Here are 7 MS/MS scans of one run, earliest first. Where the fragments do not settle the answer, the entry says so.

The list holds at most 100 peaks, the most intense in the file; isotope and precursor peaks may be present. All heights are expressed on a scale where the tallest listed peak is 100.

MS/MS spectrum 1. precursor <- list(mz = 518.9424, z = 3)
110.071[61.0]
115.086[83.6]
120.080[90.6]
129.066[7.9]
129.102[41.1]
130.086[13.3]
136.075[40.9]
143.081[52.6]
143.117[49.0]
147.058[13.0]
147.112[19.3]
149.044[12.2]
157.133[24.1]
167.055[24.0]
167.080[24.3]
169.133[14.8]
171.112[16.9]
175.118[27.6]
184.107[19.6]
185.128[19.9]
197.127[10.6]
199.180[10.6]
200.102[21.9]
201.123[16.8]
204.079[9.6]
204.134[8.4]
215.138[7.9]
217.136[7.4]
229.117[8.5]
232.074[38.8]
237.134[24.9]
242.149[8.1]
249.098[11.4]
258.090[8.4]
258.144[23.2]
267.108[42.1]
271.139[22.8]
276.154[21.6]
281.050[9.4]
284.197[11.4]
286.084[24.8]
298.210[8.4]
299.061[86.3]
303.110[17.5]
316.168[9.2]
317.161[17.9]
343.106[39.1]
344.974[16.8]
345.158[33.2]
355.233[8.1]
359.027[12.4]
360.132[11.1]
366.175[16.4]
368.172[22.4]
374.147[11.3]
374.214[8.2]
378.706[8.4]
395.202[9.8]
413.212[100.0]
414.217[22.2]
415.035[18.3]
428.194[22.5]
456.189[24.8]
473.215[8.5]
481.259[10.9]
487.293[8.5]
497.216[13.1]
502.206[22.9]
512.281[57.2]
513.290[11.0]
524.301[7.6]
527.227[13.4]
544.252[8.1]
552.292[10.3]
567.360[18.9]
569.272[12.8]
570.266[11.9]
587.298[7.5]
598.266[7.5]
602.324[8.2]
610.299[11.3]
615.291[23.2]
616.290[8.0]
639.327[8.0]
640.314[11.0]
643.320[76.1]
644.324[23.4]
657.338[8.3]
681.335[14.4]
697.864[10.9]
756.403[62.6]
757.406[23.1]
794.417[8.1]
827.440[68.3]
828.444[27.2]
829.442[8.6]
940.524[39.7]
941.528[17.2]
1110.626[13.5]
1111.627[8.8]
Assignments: nothing assigned
Peptide: not identified

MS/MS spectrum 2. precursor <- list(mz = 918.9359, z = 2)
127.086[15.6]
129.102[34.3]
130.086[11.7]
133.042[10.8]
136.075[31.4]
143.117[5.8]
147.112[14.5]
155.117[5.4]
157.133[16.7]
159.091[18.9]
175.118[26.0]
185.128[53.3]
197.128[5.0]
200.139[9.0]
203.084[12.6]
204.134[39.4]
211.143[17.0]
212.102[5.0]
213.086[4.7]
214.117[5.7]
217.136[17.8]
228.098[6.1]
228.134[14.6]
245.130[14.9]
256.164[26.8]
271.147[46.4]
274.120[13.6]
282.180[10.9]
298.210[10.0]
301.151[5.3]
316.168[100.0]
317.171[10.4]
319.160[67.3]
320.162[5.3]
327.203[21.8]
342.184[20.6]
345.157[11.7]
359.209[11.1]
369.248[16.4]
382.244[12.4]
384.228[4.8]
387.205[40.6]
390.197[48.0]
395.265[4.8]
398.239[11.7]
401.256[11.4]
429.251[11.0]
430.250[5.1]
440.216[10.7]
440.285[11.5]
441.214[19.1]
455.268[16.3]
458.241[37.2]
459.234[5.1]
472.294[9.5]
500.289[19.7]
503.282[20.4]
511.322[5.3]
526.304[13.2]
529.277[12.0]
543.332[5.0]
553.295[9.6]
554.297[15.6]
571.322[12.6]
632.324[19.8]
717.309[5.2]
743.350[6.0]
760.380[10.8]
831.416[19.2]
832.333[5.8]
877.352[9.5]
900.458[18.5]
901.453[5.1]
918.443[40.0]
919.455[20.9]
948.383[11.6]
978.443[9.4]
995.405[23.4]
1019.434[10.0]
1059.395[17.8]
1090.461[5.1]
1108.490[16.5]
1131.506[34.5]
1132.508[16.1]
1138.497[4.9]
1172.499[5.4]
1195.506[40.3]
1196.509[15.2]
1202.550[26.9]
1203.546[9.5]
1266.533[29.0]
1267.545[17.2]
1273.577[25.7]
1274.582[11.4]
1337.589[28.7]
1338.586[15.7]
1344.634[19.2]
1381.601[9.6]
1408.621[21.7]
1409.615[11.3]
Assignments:
147.112: y1+
204.134: y2+
319.160: y3+
390.197: y4+
503.282: y5+
632.324: y6+
760.380: y7+
831.416: y8+
978.443: y9+
1138.497: y10+
1195.506: y11+
1266.533: y12+
1337.589: y13+
1408.621: y14+
185.128: b2+
316.168: b3+
429.251: b4+
500.289: b5+
571.322: b6+
129.102: y1-H2O+
130.086: y1-NH3+
301.151: y3-H2O+
743.350: y7-NH3+
1131.506: y11-CH4SO+
1202.550: y12-CH4SO+
1273.577: y13-CH4SO+
157.133: a2+
401.256: a4+
472.294: a5+
543.332: a6+
214.117: internal-AAA
256.164: internal-LAA
327.203: internal-LAAA
387.205: internal-AMLA
133.042: C(cam) immonium
317.171: b3+ M+1
320.162: y3+ M+1
430.250: b4+ M+1
1132.508: y11-CH4SO+ M+1
1196.509: y11+ M+1
1203.546: y12-CH4SO+ M+1
1267.545: y12+ M+1
1274.582: y13-CH4SO+ M+1
1338.586: y13+ M+1
1409.615: y14+ M+1
Peptide: LAMLAAAGC(+57.02)M(+15.99)AQELAN(+0.98)GK - 0.99
Modifications: carbamidomethylation on C9, oxidation on M10 and deamidation on N16; Elemental formula: C75H129N21O26S3; Backbone bonds with an ion: 16 of 17; Protein match: Protein fucoxanthin chlorophyll a/c protein (Lhcx2, B7FR60); Stretches of unproven order: L1-A2

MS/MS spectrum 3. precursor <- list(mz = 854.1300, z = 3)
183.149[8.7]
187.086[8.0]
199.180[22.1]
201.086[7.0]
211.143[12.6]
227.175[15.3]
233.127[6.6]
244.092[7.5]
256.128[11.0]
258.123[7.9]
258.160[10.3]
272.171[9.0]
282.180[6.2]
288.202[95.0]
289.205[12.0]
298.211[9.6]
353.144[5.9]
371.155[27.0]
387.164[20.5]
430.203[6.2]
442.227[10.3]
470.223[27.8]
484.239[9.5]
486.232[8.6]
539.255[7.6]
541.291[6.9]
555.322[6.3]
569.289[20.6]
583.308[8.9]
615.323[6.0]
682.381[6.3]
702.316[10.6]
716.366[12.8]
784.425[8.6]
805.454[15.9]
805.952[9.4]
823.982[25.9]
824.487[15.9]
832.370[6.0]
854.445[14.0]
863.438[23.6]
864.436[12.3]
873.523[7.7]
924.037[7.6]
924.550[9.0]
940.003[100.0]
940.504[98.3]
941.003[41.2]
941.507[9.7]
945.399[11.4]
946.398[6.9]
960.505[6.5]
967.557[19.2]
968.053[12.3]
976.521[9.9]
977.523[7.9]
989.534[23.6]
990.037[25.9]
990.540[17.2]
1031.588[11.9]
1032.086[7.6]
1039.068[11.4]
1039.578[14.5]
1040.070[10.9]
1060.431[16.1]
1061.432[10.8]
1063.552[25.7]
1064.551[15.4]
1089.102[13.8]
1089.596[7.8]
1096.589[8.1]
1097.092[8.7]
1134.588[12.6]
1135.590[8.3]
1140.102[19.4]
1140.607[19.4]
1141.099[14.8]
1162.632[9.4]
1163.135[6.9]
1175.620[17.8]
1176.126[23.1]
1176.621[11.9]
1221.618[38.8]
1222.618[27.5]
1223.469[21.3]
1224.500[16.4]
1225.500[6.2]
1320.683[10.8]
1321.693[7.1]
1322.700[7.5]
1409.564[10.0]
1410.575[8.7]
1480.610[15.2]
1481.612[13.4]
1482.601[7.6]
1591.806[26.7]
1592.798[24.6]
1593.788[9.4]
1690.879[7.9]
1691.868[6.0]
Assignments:
288.202: y2+
805.454: y15++
940.003: y18++
989.534: y19++
1039.068: y20++
1096.589: y21++
1140.102: y22++
1175.620: y23++
211.143: b2+
282.180: b3+
484.239: b5+
583.308: b6+
682.381: b7+
183.149: a2+
256.128: internal-PAS
298.211: internal-VVV
371.155: internal-PASD
470.223: internal-PASDV
569.289: internal-PASDVV
289.205: y2+ M+1
805.952: y15++ M+1
940.504: y18++ M+1
941.003: y18++ M+2
941.507: y18++ M+3
990.037: y19++ M+1
990.540: y19++ M+2
1039.578: y20++ M+1
1097.092: y21++ M+1
1140.607: y22++ M+1
1141.099: y22++ M+2
1176.126: y23++ M+1
1176.621: y23++ M+2
Peptide: IPASDVVPGDVVVLGTGD(+57.02)RVPGDIR - 0.30

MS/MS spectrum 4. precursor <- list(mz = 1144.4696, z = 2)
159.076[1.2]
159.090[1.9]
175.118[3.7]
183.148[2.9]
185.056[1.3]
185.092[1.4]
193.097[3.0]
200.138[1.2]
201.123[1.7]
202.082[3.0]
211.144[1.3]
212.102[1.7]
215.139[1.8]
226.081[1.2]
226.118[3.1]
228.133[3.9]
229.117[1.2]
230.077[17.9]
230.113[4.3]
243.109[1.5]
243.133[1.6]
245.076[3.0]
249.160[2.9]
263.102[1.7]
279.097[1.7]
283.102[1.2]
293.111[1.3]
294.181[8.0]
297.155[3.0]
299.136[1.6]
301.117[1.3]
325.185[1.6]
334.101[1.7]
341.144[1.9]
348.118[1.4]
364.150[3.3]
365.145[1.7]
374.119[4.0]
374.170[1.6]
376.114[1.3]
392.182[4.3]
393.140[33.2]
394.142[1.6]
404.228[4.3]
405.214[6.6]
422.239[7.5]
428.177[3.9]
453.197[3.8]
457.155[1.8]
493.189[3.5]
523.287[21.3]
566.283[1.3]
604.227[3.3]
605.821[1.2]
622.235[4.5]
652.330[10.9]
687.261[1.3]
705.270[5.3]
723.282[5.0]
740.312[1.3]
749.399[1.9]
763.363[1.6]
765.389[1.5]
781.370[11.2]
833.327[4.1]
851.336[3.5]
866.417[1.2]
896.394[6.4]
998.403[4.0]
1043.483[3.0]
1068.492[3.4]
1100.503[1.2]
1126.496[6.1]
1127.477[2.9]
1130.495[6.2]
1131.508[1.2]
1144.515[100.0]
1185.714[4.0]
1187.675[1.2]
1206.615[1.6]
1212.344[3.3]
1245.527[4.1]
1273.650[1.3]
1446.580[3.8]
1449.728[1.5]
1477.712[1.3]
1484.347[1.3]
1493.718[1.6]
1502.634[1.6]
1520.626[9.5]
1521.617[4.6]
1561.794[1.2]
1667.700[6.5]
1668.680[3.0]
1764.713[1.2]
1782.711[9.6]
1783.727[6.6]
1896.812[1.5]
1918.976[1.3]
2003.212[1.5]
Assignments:
294.181: y2+
422.239: y3+
523.287: y4+
652.330: y5+
781.370: y6+
896.394: y7+
1130.495: y9+
1245.527: y10+
1520.626: y12+
1782.711: y14+
230.077: b2+
393.140: b3+
404.228: y3-H2O+
405.214: y3-NH3+
763.363: y6-H2O+
1446.580: y11-NH3+
1764.713: y14-H2O+
376.114: b3-NH3+
604.227: b5-NH3+
202.082: a2+
365.145: a3+
201.123: internal-ID-CO
212.102: internal-TQ-H2O
229.117: internal-ID
230.113: internal-TQ
245.076: internal-DE
263.102: internal-DF
279.097: internal-DY
334.101: internal-W(+31.99)D
374.119: internal-DEE
392.182: internal-DYI
159.090: W immonium
394.142: b3+ M+1
1131.508: y9+ M+1
1521.617: y12+ M+1
1783.727: y14+ M+1
Peptide: NDYIDFGW(+31.99)DSFDEETQFK - 0.90
Modifications: dioxidation on W8; Elemental formula: C103H134N22O38; Backbone bonds with an ion: 12 of 17; Stretches of unproven order: N1-D2, D5-F6, G7-W8, S10-F11, F17-K18

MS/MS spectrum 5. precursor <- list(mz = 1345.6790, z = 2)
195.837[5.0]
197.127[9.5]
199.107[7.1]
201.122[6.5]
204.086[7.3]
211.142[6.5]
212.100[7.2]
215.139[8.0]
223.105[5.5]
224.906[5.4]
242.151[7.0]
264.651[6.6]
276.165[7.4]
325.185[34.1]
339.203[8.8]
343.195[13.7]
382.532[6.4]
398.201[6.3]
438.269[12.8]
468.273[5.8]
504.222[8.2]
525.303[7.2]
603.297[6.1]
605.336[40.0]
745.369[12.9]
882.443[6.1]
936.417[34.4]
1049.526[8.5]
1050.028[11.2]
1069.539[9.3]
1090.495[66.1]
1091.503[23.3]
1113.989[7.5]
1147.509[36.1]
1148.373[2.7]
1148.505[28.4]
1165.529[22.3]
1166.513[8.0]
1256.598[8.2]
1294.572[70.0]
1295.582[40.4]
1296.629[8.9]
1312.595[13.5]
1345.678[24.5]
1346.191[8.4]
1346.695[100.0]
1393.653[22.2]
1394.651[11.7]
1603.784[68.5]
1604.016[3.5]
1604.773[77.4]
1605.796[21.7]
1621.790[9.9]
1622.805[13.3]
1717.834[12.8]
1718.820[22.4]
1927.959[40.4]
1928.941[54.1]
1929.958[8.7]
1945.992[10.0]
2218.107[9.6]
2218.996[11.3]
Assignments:
1165.529: y10+
1312.595: y11+
1621.790: y14+
1945.992: y17+
242.151: b3+
343.195: b4+
745.369: b8+
1069.539: b11+
1090.495: y9-H2O+
1147.509: y10-H2O+
1294.572: y11-H2O+
1393.653: y12-H2O+
1603.784: y14-H2O+
1604.773: y14-NH3+
1717.834: y15-H2O+
1718.820: y15-NH3+
1927.959: y17-H2O+
1928.941: y17-NH3+
325.185: b4-H2O+
438.269: b5-H2O+
525.303: b6-H2O+
1345.678: prec++
197.127: internal-TL-H2O
201.122: internal-VT
211.142: internal-PI
212.100: internal-NP
215.139: internal-TL
1091.503: y9-H2O+ M+1
1148.505: y10-H2O+ M+1
1295.582: y11-H2O+ M+1
1346.191: prec++ M+1
1394.651: y12-H2O+ M+1
1622.805: y14+ M+1
1929.958: y17-NH3+ M+1
Peptide: AAVTLSSDPINPIVFGP(+15.99)GPNEEFFR - 0.30

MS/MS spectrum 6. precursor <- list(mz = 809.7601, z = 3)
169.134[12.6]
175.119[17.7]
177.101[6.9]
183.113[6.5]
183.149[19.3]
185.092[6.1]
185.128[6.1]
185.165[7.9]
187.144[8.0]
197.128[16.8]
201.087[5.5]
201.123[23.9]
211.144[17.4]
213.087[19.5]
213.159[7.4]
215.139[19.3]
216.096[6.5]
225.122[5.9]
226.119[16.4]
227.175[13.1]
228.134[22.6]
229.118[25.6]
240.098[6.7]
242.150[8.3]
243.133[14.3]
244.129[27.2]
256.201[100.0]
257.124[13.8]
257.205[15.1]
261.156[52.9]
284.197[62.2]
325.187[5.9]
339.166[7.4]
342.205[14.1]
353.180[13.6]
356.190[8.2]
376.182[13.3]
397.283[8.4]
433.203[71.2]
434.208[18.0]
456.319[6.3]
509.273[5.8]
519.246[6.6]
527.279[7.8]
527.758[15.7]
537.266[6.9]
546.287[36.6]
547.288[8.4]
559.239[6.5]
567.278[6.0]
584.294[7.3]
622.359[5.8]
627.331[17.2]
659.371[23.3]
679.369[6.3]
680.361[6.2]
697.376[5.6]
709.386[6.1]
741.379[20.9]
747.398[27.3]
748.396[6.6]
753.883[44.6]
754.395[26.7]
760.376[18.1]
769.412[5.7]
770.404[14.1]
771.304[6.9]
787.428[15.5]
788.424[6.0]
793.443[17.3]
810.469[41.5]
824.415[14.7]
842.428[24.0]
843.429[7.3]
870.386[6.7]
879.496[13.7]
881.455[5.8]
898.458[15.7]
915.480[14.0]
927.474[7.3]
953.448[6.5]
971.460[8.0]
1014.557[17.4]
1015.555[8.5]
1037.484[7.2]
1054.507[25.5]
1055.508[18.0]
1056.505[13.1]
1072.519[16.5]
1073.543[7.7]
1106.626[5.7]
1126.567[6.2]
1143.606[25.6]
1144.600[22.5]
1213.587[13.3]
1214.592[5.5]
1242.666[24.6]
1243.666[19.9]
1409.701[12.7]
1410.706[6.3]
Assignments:
261.156: y2+
376.182: y3+
433.203: y4+
546.287: y5+
659.371: y6+
787.428: y7+
915.480: y8+
1014.557: y9+
1143.606: y10+
1242.666: y11+
284.197: b2+
397.283: b3+
627.331: b5+
741.379: b6+
842.428: b7+
971.460: b8+
1072.519: b9+
244.129: y2-NH3+
769.412: y7-H2O+
770.404: y7-NH3+
898.458: y8-NH3+
1126.567: y10-NH3+
824.415: b7-H2O+
953.448: b8-H2O+
1054.507: b9-H2O+
256.201: a2+
185.165: internal-IV-CO
187.144: internal-TI-CO
197.128: internal-TI-H2O
201.123: internal-LD-CO
213.159: internal-IV
215.139: internal-TI
216.096: internal-NT
227.175: internal-IL
228.134: internal-VQ
229.118: internal-LD
242.150: internal-QL
257.124: internal-QQ
342.205: internal-ILD
356.190: internal-VQQ
257.205: a2+ M+1
434.208: y4+ M+1
547.288: y5+ M+1
788.424: y7+ M+1
843.429: b7+ M+1
1015.555: y9+ M+1
1055.508: b9-H2O+ M+1
1056.505: b9-H2O+ M+2
1144.600: y10+ M+1
1243.666: y11+ M+1
Peptide: (+57.02)-IILDDNTETIVEVQQLLGDNK - 0.85
Modifications: carbamidomethylation on the N-terminus; Elemental formula: C104H175N27O39; Backbone bonds with an ion: 17 of 20; Protein match: ATP synthase subunit beta, chloroplastic (atpB, A0T0D2); Stretches of unproven order: I1-I2, N20-K21

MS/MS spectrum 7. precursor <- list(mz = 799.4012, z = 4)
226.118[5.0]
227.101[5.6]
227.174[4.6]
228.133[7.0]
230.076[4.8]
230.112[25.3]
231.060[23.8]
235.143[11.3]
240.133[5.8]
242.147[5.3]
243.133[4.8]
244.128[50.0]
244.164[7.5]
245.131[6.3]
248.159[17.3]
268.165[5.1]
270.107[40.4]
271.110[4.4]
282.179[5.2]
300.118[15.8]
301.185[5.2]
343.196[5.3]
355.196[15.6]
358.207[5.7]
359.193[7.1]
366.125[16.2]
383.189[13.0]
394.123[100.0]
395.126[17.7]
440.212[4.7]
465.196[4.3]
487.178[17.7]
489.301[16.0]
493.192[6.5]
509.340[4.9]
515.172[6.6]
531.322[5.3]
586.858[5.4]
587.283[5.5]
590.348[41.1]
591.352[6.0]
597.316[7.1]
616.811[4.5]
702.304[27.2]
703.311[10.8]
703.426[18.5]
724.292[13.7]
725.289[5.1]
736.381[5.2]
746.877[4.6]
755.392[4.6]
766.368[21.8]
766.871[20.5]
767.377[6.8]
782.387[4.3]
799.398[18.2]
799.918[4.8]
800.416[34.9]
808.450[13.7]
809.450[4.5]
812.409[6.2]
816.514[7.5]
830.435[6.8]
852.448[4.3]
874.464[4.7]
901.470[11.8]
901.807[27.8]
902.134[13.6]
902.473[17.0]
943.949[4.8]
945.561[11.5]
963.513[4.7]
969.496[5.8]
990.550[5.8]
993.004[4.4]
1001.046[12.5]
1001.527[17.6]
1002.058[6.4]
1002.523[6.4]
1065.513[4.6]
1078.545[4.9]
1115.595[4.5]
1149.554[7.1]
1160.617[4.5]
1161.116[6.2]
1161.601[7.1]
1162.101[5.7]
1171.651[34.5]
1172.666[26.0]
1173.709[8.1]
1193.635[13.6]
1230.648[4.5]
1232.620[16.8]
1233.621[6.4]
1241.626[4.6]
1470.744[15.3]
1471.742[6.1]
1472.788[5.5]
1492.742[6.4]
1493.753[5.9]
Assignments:
248.159: y2+
489.301: y4+
590.348: y5+
703.426: y6+
816.514: y7+
945.561: y8+
1193.635: y10+
597.316: y10++
1492.742: y13+
746.877: y13++
1001.046: y18++
1160.617: y21++
901.470: y25+++
231.060: b2+
394.123: b3+
493.192: b4+
943.949: b18++
358.207: y3-H2O+
359.193: y3-NH3+
366.125: a3+
465.196: a4+
799.398: prec++++
268.165: internal-PLG
270.107: internal-PGD
300.118: internal-PSD
343.196: internal-TLQ
383.189: internal-PGDL
440.212: internal-PGDLG
509.340: internal-PLGLK
587.283: internal-PGDLGF
271.110: internal-PGD M+1
395.126: b3+ M+1
591.352: y5+ M+1
901.807: y25+++ M+1
902.134: y25+++ M+2
902.473: y25+++ M+3
1161.116: y21++ M+1
1493.753: y13+ M+1
Peptide: DDYVPGDLGFDPLGLKPSDPEELITLQTK, carrying a sodium ion in place of a proton (+21.982 Da) at an undetermined site - 0.90
Protein match: Uncharacterized protein (PTTT1_LOCUS39300, A0A8J9SEX7)

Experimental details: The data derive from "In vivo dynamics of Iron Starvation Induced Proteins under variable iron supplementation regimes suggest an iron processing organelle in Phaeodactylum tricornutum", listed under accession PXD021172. The sample was sourced from Phaeodactylum tricornutum. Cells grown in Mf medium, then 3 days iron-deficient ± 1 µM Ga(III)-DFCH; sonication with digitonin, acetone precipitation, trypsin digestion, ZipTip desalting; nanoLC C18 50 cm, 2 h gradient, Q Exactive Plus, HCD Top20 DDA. Recorded for this sample: material: cells. Protease: trypsin. Source instrument: Q Exactive Plus.